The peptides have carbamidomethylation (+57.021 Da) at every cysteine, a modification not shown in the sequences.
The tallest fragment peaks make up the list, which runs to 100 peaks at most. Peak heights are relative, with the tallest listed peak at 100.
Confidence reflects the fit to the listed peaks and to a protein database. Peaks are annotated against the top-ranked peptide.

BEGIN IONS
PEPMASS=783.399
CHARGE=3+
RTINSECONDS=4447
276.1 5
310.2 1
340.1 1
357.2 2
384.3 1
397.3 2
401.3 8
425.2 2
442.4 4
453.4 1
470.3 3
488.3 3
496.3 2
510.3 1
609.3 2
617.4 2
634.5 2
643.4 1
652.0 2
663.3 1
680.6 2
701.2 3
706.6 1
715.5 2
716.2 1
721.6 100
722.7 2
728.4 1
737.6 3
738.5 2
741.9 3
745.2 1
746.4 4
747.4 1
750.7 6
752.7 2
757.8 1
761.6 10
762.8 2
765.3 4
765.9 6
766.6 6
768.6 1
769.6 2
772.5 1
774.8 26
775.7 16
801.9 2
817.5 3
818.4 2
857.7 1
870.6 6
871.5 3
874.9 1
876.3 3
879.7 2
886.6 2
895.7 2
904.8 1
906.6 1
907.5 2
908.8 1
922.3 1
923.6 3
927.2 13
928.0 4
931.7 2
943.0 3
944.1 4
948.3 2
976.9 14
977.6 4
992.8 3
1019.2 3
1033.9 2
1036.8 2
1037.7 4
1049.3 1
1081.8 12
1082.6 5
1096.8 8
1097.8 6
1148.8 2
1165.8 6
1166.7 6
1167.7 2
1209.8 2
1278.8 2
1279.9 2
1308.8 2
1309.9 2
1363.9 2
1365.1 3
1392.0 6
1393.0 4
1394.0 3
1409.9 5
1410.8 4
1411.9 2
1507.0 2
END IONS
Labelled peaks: 721.6: y14-H2O 2+, 976.9: y18 2+, 927.2: y17 2+, 1081.8: y20 2+, 766.6: b15 2+, 276.1: y2, 746.4: y6, 737.6: b7, 817.5: y7, 488.3: y4, 470.3: y4-H2O, 609.3: b6, 617.4: y5, 397.3: b4, 738.5: b7 isotope, 818.4: y7 isotope, 747.4: y6 isotope
Assignment: VSPIVLQESLIGAAMAEEPDTR with a sodium ion in place of a proton (+21.982 Da); the site is not settled 90%
Taxon: Trypanosoma brucei
Neutral mass: 2347.175 Da

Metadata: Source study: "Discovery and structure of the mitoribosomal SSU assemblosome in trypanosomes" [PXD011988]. Sampled organism(s): Trypanosoma brucei brucei TREU927. Affinity-purified small subunit assembly intermediate of the Trypanosoma brucei mitochondrial ribosome was analysed by LC-MS/MS to inventory mitoribosomal proteins and maturation factors. The inventory supported a cryo-EM structure. No comparison groups are designed. Conditions of this sample: strain: TREU927; material: affinity-purified mitoribosomal small subunit assembly intermediate. Proteins were digested with trypsin. Which instrument? LTQ Orbitrap Elite. Expect fragment mass errors of up to 0.5 m/z.